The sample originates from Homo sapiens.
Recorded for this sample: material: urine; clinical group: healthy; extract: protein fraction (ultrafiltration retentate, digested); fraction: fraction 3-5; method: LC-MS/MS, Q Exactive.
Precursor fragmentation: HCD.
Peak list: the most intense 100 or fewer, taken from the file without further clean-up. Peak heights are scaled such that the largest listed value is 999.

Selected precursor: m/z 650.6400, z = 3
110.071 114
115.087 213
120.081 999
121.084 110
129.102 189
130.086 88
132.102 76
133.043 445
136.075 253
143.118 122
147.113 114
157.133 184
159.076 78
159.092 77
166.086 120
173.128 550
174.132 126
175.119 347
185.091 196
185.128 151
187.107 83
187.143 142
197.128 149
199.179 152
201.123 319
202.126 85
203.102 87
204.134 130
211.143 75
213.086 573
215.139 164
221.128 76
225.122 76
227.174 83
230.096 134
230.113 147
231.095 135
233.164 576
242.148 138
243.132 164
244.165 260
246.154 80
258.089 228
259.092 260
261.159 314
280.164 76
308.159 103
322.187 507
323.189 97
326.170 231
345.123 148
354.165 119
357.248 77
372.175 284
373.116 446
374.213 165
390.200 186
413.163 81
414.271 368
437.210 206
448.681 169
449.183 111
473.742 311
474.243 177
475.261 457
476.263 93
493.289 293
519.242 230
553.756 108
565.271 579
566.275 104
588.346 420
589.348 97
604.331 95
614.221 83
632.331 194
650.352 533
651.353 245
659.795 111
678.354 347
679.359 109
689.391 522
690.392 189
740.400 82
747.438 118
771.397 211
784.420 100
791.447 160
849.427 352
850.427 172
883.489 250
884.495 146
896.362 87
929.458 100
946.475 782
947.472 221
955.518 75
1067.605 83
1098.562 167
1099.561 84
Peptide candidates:
- FLEELPDC[+57.0215]PC[+57.0215]TLTQAR (prob. 99%)
Modifications: carbamidomethylation on C8 and carbamidomethylation on C10; Formula: C83H132N22O28S2; Calculated mass: 1948.9023 Da; Error: -2.1 ppm; Organism: Homo sapiens; Residues the ladder does not order: F1-L2, P6-D7
Peak labels: Imm-F = 120.081, y8 = 946.475, a2 = 233.164, y6 = 689.391, y4 = 475.261, internal-PDC[+57.0215] = 373.116, Imm-C(cam) = 133.043, y5 = 588.346, y7 = 849.427, y1 = 175.119, b2 = 261.159, y8²⁺ = 473.742, internal-LEE = 372.175, internal-LPD = 326.170, b4 = 519.242, y8 13C = 947.472, b5 = 632.331, y6 13C = 690.392, b3 = 390.200, y8²⁺ 13C = 474.243, y7 13C = 850.427, y3 = 374.213, internal-LEE-H2O = 354.165, y11²⁺ = 659.795, Imm-F 13C = 121.084, y9²⁺ = 553.756, y5 13C = 589.348, a5 = 604.331, y4 13C = 476.263, y2 = 246.154